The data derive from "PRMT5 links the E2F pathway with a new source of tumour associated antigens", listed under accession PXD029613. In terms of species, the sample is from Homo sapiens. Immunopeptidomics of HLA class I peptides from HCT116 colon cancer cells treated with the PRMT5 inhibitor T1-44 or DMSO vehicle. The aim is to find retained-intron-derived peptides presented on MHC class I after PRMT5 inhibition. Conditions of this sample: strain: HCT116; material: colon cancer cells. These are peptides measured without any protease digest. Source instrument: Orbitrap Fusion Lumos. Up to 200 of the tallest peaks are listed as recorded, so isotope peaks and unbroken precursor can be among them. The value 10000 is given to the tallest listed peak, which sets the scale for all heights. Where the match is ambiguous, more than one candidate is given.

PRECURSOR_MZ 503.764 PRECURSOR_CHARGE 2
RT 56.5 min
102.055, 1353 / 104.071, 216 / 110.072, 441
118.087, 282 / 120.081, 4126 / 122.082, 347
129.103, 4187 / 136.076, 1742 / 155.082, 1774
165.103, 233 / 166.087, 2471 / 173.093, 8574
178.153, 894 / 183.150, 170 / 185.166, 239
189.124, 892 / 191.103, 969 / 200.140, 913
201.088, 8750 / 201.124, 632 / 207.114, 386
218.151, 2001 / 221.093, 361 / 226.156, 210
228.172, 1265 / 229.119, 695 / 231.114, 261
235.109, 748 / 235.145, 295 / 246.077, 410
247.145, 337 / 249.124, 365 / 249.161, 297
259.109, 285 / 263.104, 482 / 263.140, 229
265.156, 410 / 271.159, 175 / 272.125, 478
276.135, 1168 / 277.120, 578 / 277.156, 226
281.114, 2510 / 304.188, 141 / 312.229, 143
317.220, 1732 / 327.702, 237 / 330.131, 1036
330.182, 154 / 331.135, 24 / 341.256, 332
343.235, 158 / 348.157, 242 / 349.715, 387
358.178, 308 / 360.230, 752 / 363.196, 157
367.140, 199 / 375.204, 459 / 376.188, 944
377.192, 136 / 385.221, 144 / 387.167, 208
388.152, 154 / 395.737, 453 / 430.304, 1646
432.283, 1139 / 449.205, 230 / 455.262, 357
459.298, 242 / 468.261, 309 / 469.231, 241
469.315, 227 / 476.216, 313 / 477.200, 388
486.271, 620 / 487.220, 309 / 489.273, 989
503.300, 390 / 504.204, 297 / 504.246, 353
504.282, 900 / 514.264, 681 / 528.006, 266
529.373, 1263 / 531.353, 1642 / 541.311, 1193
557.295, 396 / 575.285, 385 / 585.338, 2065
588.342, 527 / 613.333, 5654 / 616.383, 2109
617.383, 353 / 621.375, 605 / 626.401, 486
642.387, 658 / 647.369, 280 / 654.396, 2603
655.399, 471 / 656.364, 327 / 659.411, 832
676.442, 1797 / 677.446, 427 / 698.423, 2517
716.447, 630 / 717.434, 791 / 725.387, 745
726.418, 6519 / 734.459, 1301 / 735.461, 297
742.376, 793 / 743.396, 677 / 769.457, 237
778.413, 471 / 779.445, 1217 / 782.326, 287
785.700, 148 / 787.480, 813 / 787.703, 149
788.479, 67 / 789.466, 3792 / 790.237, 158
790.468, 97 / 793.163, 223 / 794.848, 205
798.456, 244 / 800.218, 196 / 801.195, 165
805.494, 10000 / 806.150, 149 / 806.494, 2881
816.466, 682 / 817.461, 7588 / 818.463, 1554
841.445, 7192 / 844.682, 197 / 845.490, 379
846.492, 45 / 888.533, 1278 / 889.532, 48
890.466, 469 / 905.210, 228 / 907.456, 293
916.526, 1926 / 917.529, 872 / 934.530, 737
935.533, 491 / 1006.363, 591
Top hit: VEREVIDF [very strong]
Chemical formula: C45H71N11O15
Intensity explained: 26%
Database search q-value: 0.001
Species: Homo sapiens
Stretches of unproven order: none
Annotated peaks:
102.055  immonium E
120.081  immonium F
166.087  y(1)+
201.124  a(2)+
229.119  b(2)+
249.124  b(4)-NH3++
263.104  y(2)-H2O+
281.114  y(2)+
376.188  y(3)-H2O+
377.192  y(3)-H2O+ M+1
385.221  b(3)+
486.271  a(4)+
514.264  b(4)+
585.338  a(5)+
613.333  b(5)+
698.423  a(6)+
726.418  b(6)+
778.413  y(6)+
841.445  b(7)+
907.456  y(7)+
Probably mixed in: AEFQVKITA, charge 2, m/z 503.78; its peaks: y(2)+ 191.103, b(2)+ 201.088, y(3)+ 304.188, b(3)+ 348.157, y(4)+ 432.283, b(4)+ 476.216, y(5)+ 531.353, b(5)+ 575.285, y(6)+ 659.411, b(7)+ 816.466